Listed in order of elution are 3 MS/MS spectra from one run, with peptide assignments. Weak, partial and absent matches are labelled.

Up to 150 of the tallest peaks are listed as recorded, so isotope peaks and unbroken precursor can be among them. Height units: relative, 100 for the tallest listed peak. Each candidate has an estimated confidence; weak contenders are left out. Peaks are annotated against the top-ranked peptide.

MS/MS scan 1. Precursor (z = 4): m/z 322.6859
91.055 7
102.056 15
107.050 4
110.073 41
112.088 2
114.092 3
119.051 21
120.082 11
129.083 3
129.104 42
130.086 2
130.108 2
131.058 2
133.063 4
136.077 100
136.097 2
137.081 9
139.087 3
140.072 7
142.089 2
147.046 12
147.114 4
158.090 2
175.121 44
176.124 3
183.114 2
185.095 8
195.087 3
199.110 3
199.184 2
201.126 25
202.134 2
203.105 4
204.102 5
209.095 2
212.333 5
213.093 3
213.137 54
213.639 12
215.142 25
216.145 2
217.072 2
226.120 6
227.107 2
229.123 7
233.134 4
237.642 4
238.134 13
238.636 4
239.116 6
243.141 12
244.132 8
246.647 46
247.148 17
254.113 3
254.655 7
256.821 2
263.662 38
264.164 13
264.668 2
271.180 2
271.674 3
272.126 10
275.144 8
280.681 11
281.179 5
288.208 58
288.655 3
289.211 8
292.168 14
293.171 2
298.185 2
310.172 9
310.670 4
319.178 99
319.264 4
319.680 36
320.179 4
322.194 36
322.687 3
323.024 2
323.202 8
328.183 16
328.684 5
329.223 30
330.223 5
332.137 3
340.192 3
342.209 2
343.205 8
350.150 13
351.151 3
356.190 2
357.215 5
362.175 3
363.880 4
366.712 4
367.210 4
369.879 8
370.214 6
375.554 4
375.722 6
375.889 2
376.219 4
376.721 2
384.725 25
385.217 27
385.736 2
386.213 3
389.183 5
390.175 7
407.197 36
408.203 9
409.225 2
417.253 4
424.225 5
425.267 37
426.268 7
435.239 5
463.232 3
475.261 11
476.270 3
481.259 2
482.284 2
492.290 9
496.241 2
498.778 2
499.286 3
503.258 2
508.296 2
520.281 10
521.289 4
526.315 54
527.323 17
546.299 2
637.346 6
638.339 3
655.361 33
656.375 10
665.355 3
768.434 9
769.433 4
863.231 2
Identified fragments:
- Y immonium, 136.077
- y5-H2O 2+, 319.178
- y2, 288.208
- y4, 526.315
- y3 2+, 213.137
- y1, 175.121
- H immonium, 110.073
- y4 2+, 263.662
- y3, 425.267
- b3, 407.197
- y5-H2O 2+ M+1, 319.680
- y5, 655.361
- int DI-CO, 201.126
- y6 2+, 384.725
- y4 M+1, 527.323
- y5 2+, 328.183
- E immonium, 102.056
- b2, 292.168
- y4 2+ M+1, 264.164
- y3 2+ M+1, 213.639
- b4, 520.281
- Y immonium M+1, 137.081
- a4, 492.290
- b3 M+1, 408.203
- b2-NH3, 275.144
- int KD, 244.132
- y2 M+1, 289.211
- y3 M+1, 426.268
- int DI, 229.123
- b3-NH3, 390.175
- y4-H2O 2+, 254.655
- y5-H2O, 637.346
- int TH, 239.116
- y6-H2O 2+, 375.722
- b3 2+, 204.102
- y5 2+ M+1, 328.684
- b3-H2O, 389.183
- int KDI, 357.215
- y9 3+, 375.554
- b4 M+1, 521.289
- y5-H2O 2+ M+2, 320.179
- y5-NH3, 638.339
- y1 M+1, 176.124
- precursor 4+, 322.687
- b2 M+1, 293.171
- y9 3+ M+1, 375.889
- R-NH3 immonium, 112.088
- b4-NH3, 503.258
- y2-NH3, 271.180
- y4 2+ M+2, 264.668
- y8 2+, 498.778
- y6 3+, 256.821
- int DIL, 342.209
Assignment: YKDILETHLR, probability 0.99
Mods: none
Molecular formula: C58H94N16O17
Bond coverage: 9 of 9
From protein: DNA-dependent protein kinase catalytic subunit (PRKDC, P78527)
Residues: 1411-1420
Peptide ends: one end was not made by the enzyme

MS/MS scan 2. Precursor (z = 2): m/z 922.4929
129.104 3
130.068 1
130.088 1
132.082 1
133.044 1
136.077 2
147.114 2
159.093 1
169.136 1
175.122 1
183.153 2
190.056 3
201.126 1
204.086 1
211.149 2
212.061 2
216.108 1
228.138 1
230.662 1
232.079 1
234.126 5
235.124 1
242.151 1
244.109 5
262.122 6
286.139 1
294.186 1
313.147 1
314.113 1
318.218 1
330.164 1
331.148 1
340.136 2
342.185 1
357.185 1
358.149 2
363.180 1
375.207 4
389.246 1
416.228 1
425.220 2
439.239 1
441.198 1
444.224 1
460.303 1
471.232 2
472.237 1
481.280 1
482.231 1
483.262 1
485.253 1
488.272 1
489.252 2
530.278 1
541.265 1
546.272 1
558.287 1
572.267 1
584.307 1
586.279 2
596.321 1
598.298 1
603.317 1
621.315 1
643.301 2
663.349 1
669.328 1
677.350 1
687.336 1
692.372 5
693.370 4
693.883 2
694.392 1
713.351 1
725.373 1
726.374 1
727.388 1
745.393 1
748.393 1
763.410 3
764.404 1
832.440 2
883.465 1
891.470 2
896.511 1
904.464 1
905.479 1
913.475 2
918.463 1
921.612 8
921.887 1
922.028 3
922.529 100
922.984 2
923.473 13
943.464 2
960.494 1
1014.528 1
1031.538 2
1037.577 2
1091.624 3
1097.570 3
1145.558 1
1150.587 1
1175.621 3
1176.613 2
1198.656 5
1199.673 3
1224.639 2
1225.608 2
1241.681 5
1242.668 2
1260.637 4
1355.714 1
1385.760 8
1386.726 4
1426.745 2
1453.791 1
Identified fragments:
- b2, 262.122
- b2-H2O, 244.109
- a2, 234.126
- y11, 1241.681
- b3, 375.207
- y1-H2O, 129.104
- y9, 1031.538
- b4-H2O, 471.232
- y8-NH3, 943.464
- y11-NH3, 1224.639
- y1, 147.114
- y7, 832.440
- precursor-H2O 2+, 913.475
- b4, 489.252
- b5-NH3, 586.279
- y9-NH3, 1014.528
- y1-NH3, 130.088
- y8, 960.494
- y12, 1355.714
- W immonium, 159.093
- b4-H2O M+1, 472.237
- y2, 318.218
- int PLAQA, 481.280
Assignment: NFINNPLAQADWAAK(+43.01)K, probability 0.90
Mods: carbamylation on K15
Molecular formula: C83H126N24O24
Bond coverage: 9 of 15
From protein: Myosin-9 (MYH9, P35579)
Residues: 15-30

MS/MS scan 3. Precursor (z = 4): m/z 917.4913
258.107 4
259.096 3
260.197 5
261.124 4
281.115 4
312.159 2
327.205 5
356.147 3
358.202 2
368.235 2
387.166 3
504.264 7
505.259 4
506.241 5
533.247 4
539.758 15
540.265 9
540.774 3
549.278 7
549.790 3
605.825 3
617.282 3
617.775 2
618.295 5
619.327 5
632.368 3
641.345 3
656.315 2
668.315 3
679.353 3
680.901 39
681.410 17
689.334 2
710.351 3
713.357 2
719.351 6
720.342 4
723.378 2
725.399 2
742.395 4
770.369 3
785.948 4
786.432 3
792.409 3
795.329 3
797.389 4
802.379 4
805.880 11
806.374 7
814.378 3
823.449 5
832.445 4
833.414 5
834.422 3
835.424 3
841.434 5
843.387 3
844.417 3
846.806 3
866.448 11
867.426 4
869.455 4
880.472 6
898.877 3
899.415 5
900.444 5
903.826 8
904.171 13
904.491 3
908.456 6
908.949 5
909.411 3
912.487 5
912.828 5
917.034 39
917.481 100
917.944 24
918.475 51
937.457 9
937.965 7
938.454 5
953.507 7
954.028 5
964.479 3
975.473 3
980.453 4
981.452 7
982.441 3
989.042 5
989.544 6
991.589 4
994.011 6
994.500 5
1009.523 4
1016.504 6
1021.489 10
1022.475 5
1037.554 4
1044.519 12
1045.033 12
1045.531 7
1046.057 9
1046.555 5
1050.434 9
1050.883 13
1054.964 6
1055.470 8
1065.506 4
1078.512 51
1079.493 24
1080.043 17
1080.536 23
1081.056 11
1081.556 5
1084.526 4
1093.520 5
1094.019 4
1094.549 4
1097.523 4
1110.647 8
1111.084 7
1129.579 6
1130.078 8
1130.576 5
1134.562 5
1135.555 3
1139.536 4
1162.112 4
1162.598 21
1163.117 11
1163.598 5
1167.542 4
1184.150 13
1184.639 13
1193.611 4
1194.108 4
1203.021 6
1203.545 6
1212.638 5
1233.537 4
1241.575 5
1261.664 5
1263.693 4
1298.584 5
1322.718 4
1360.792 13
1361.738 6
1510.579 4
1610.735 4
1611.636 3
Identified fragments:
- precursor 4+, 917.481
- y21 2+ M+1, 1080.536
- y21 2+, 1080.043
- y20 2+, 1044.519
- y18 2+, 937.457
- y22 2+ M+1, 1130.078
- b10 2+, 549.278
- y18 2+ M+1, 937.965
- y22 2+, 1129.579
- b20-NH3 2+, 1016.504
- y19 2+, 994.011
- y22 2+ M+2, 1130.576
- y23 2+ M+1, 1194.108
- b16-NH3 2+, 832.445
- y23 2+, 1193.611
- b10, 1097.523
- y29 3+, 1009.523
- b7, 742.395
- b12 2+, 641.345
- b11 2+, 605.825
- y6, 679.353
Assignment: QSKPVTTPEEIAQVATISAN(-17.03)GDKEIGNIISDAMKK, probability 0.20; or QSKPVTTPEEIAQVATISANGDKEIGN(-17.03)IISDAMKK, probability 0.15; or none of these, probability 0.65
These differ only in where the modification sits.

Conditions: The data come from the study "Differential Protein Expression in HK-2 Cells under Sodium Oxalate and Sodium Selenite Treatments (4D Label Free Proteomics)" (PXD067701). Organism of origin: Homo sapiens. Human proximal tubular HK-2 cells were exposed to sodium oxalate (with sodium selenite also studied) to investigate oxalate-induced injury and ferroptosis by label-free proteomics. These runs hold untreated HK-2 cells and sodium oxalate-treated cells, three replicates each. Conditions of this sample: strain: HK-2; material: cells. Enzyme used for proteolysis: trypsin. Precursors were fragmented using HCD; instrument: Q Exactive.